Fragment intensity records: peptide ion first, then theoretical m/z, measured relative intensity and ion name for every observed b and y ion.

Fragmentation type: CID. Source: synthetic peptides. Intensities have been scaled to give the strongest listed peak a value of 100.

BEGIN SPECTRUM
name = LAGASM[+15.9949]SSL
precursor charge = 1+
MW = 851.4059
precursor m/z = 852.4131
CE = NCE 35
m/z       height    Annotation
=============================
306.166   2.67      y3
313.187   2.67      b4
400.219   10.67     b5
453.201   18.66     y4
540.233   46.66     y5
547.254   46.66     b6
611.271   9.33      y6
634.286   39.99     b7
668.292   100.00    y7
721.319   60.01     b8
739.329   20.00     y8
END SPECTRUM

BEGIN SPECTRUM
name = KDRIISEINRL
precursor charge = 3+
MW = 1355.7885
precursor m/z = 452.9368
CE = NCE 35
m/z       height    Annotation
=============================
201.627   2.13      y3(2+)
244.129   3.19      b2
257.161   3.19      b4(2+)
258.169   8.51      y4(2+)
288.203   3.19      y2
313.703   13.83     b5(2+)
322.690   3.19      y5(2+)
357.219   11.70     b6(2+)
366.206   9.58      y6(2+)
400.230   5.32      b3
402.246   61.72     y3
421.740   13.83     b7(2+)
422.748   9.58      y7(2+)
478.282   8.51      b8(2+)
479.290   3.19      y8(2+)
513.314   4.25      b4
515.330   64.89     y4
535.304   3.19      b9(2+)
557.341   21.28     y9(2+)
613.354   2.13      b10(2+)
614.854   100.00    y10(2+)
626.398   8.51      b5
644.373   23.40     y5
713.430   4.25      b6
731.405   50.00     y6
842.473   2.13      b7
844.489   1.06      y7
END SPECTRUM

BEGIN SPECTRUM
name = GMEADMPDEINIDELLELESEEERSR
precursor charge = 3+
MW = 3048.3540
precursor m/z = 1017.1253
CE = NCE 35
m/z       height    Annotation
=============================
504.176   1.00      b5
635.216   6.00      b6
805.380   3.00      y6
980.977   5.00      y16(2+)
1037.519  4.00      y17(2+)
1102.040  1.00      y18(2+)
1159.553  3.00      y19(2+)
1208.080  100.00    y20(2+)
1273.600  14.00     y21(2+)
1331.113  13.00     y22(2+)
1366.632  5.00      y23(2+)
END SPECTRUM

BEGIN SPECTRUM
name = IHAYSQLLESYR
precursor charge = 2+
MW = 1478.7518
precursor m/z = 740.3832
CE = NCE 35
m/z       height    Annotation
=============================
251.150   21.84     b2
322.187   16.09     b3
338.182   2.30      y2
425.214   12.65     y3
463.758   2.30      b8(2+)
485.251   8.04      b4
554.257   19.54     y4
572.283   4.60      b5
667.341   10.35     y5
683.841   44.82     y11(2+)
700.341   8.04      b6
780.425   10.35     y6
813.425   9.20      b7
908.484   9.20      y7
926.509   13.79     b8
995.516   31.03     y8
1055.552  10.35     b9
1142.584  2.30      b10
1158.579  39.09     y9
1229.616  100.00    y10
1305.647  2.30      b11
END SPECTRUM

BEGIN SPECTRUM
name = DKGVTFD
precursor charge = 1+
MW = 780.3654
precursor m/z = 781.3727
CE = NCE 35
m/z       height    Annotation
=============================
244.129   2.00      b2
281.113   8.00      y2
301.151   2.00      b3
382.161   12.00     y3
400.219   36.01     b4
481.229   3.00      y4
501.267   24.00     b5
538.251   9.00      y5
648.335   100.00    b6
666.346   34.01     y6
END SPECTRUM

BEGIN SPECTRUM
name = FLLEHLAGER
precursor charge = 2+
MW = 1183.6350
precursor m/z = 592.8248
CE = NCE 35
m/z       height    Annotation
=============================
175.119   8.00      y1
261.160   34.01     b2
304.162   4.00      y2
341.685   25.00     y6(2+)
361.183   25.00     y3
374.244   18.01     b3
406.206   7.00      y7(2+)
412.737   3.00      b7(2+)
432.220   64.01     y4
441.248   2.00      b8(2+)
462.749   100.00    y8(2+)
503.286   10.00     b4
505.769   2.00      b9(2+)
519.291   27.00     y9(2+)
545.304   52.98     y5
640.345   23.00     b5
682.363   87.01     y6
753.429   37.01     b6
811.406   60.01     y7
824.466   20.00     b7
881.488   3.00      b8
924.490   60.01     y8
1010.531  23.00     b9
1037.574  3.00      y9
END SPECTRUM

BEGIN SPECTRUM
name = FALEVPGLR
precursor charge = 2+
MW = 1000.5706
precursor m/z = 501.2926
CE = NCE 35
m/z       height    Annotation
=============================
175.119   1.00      y1
219.113   35.01     b2
288.203   1.00      y2
332.197   17.00     b3
345.224   2.00      y3
392.240   47.00     y7(2+)
427.758   2.00      y8(2+)
442.277   100.00    y4
461.239   28.00     b4
541.346   52.98     y5
560.308   47.00     b5
657.361   1.00      b6
670.388   52.00     y6
714.382   1.00      b7
783.472   68.99     y7
827.466   2.00      b8
854.509   3.00      y8
END SPECTRUM

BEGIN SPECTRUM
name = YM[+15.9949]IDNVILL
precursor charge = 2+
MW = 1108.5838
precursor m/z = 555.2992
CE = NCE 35
m/z       height    Annotation
=============================
245.186   57.90     y2
311.106   5.27      b2
358.270   10.53     y3
424.190   26.32     b3
457.338   10.53     y4
752.328   21.06     b6
865.412   100.00    b7
978.496   42.13     b8
END SPECTRUM

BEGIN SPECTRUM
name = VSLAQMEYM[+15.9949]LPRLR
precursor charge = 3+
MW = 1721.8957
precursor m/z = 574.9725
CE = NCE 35
m/z       height    Annotation
=============================
187.108   3.00      b2
271.182   1.00      y4(2+)
300.192   3.00      b3
327.724   2.00      y5(2+)
371.229   6.00      b4
401.242   2.00      y6(2+)
482.773   16.00     y7(2+)
499.287   6.00      b5
547.295   25.00     y8(2+)
612.815   35.01     y9(2+)
630.328   3.00      b6
676.844   41.99     y10(2+)
712.363   100.00    y11(2+)
759.371   2.00      b7
768.905   45.00     y12(2+)
812.421   50.98     y13(2+)
END SPECTRUM

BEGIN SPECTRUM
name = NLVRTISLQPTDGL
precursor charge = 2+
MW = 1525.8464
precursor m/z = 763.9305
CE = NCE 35
m/z       height    Annotation
=============================
304.150   1.00      y3
327.203   1.00      b3
405.198   2.00      y4
483.304   3.00      b4
502.251   75.98     y5
561.835   1.00      b10(2+)
584.352   1.00      b5
612.359   8.00      b11(2+)
630.309   30.00     y6
650.367   4.00      y12(2+)
669.872   3.00      b12(2+)
697.436   23.00     b6
698.383   17.00     b13(2+)
706.909   2.00      y13(2+)
743.393   3.00      y7
784.468   6.00      b7
830.425   13.00     y8
897.552   50.00     b8
1025.610  100.00    b9
1044.557  2.00      y10
1200.658  3.00      y11
1223.711  2.00      b11
1299.727  2.00      y12
END SPECTRUM